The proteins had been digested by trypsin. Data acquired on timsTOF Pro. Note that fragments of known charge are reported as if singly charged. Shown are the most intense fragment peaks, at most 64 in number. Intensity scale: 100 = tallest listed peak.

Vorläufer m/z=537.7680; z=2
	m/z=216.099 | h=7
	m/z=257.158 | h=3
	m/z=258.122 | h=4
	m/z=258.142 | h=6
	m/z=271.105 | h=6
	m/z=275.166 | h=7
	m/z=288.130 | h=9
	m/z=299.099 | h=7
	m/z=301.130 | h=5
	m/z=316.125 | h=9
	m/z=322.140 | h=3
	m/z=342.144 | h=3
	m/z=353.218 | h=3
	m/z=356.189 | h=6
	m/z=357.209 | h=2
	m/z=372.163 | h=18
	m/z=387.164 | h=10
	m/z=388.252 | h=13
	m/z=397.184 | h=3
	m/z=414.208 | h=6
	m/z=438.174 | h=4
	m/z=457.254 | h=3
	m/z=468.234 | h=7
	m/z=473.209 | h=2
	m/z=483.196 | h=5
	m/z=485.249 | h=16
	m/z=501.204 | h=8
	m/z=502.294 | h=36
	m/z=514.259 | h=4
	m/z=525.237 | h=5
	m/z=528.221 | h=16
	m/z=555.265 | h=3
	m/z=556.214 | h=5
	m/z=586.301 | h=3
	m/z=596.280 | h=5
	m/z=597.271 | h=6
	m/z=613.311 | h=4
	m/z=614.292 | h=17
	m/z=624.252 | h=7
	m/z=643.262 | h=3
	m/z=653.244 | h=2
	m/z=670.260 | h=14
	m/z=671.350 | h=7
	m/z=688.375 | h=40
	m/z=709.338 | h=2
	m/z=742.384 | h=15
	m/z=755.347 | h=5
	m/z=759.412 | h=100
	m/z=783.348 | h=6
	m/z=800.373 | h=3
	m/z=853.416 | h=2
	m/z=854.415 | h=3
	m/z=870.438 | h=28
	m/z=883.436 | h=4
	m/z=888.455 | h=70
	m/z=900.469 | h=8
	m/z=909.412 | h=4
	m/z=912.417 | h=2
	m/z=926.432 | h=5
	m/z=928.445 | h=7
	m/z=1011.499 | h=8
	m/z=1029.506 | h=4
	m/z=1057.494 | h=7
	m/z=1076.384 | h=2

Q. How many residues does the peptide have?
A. 8 amino acid residues.

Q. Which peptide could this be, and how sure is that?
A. WEAWNLQK - secure, 99%

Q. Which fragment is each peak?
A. 275.166 -> y2, 388.252 -> y3, 502.294 -> y4, 688.375 -> y5, 759.412 -> y6, 888.455 -> y7, 316.125 -> b2, 387.164 -> b3, 800.373 -> b6, 257.158 -> y2-H2O, 258.142 -> y2-NH3, 671.350 -> y5-NH3, 742.384 -> y6-NH3, 870.438 -> y7-H2O, 670.260 -> b5-NH3, 783.348 -> b6-NH3, 288.130 -> a2, 258.122 -> internal AW, 301.130 -> internal WN, 356.189 -> internal NLQ, 372.163 -> internal AWN, 414.208 -> internal WNL, 485.249 -> internal AWNL, 501.204 -> internal EAWN

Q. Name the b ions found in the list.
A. b2, b3 and b6.